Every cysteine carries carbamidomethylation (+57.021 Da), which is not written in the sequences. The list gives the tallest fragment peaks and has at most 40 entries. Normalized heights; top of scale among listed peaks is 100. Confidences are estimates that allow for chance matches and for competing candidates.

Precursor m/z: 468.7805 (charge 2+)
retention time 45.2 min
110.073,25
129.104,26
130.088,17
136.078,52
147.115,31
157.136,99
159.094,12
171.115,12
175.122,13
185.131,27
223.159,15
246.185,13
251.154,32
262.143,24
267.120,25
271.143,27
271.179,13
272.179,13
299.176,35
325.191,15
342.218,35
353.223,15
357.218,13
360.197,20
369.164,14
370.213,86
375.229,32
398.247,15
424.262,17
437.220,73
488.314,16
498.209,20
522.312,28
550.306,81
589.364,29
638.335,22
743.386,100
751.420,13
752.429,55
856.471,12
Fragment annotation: 147.115 is y1; 262.143 is y2; 375.229 is y3; 488.314 is y4; 589.364 is y5; 752.429 is y6; 185.131 is b2; 129.104 is y1-H2O; 130.088 is y1-NH3; 357.218 is y3-H2O; 157.136 is a2; 136.078 is imm. Y
Peptide matches:
- ALYTIIDK: 0.99
Modified residues: none; Elemental formula: C44H73N9O13; Monoisotopic mass: 935.5328 Da; Matched intensity: 34%; Cleavages seen: 6 of 7; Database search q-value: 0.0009; Precursor neutral mass: 935.546 Da

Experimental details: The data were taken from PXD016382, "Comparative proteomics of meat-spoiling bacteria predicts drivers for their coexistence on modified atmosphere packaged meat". The peptides result from digestion with trypsin. Setup: Q Exactive HF-X, HCD.